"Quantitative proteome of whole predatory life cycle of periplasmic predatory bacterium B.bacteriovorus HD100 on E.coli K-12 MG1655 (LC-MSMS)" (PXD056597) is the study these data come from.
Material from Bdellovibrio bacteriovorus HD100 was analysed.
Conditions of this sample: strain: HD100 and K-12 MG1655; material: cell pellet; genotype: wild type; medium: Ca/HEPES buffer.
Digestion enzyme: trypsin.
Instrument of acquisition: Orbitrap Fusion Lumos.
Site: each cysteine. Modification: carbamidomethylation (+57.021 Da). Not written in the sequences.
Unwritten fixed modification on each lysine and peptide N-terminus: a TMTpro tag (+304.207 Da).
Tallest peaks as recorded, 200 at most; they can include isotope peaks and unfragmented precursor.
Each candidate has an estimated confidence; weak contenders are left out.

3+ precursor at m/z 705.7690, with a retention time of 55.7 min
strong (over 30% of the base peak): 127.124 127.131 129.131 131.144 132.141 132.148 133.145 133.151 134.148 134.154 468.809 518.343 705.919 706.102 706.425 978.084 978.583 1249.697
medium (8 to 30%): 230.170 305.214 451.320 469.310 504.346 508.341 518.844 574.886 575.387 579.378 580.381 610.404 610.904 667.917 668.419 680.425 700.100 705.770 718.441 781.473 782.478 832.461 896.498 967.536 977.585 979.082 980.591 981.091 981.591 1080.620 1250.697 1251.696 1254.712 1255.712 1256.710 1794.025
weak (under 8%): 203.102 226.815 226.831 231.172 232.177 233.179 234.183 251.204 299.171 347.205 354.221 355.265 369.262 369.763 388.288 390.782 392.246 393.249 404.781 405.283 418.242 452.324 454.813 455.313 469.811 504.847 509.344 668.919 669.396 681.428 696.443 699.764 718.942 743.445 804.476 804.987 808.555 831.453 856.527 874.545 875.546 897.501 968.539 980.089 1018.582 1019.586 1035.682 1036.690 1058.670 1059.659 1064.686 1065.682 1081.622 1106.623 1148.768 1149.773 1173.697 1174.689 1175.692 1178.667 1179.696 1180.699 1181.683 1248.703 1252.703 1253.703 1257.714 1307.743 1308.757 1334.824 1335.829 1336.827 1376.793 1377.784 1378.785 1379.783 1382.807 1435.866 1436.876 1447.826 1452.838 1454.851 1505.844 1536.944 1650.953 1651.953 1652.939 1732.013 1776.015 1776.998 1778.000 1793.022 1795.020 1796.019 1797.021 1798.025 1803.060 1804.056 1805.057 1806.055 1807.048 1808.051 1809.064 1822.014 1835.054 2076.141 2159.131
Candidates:
#1 KAQVLADTTAGK (firm, 99%)
Explained intensity: 62%
Measured neutral mass: 2114.285 Da
Order not fixed by the main ion series: none
Ion assignments:
451.32 → y1
508.34 → y2
579.38 → y3
680.43 → y4
781.47 → y5
896.50 → y6
967.54 → y7
1080.62 → y8
1179.70 → y9
1307.74 → y10
1378.79 → y11
369.26 → b1 2+
808.56 → b2
404.78 → b2 2+
468.81 → b3 2+
1035.68 → b4
518.34 → b4 2+
1148.77 → b5
574.89 → b5 2+
610.40 → b6 2+
1334.82 → b7
667.92 → b7 2+
1435.87 → b8
718.44 → b8 2+
804.48 → b10 2+
699.76 → precursor-H2O 3+
700.10 → precursor-NH3 3+
705.77 → precursor 3+
203.10 → int. TT
299.17 → int. AQV
305.21 → cleaved tag
127.12 → reporter ion
127.13 → reporter ion
129.13 → reporter ion
131.14 → reporter ion
132.14 → reporter ion
132.15 → reporter ion
133.15 → reporter ion
133.15 → reporter ion
134.15 → reporter ion
134.15 → reporter ion
369.76 → b1 2+ isotope
405.28 → b2 2+ isotope
452.32 → y1 isotope
469.31 → b3 2+ isotope
469.81 → b3 2+ 2nd isotope
509.34 → y2 isotope
518.84 → b4 2+ isotope
575.39 → b5 2+ isotope
580.38 → y3 isotope
610.90 → b6 2+ isotope
668.42 → b7 2+ isotope
668.92 → b7 2+ 2nd isotope
681.43 → y4 isotope
706.10 → precursor 3+ isotope
718.94 → b8 2+ isotope
782.48 → y5 isotope
897.50 → y6 isotope
968.54 → y7 isotope
1036.69 → b4 isotope
1081.62 → y8 isotope
1149.77 → b5 isotope
1180.70 → y9 isotope
1308.76 → y10 isotope
1335.83 → b7 isotope
1336.83 → b7 2nd isotope
1379.78 → y11 isotope
1436.88 → b8 isotope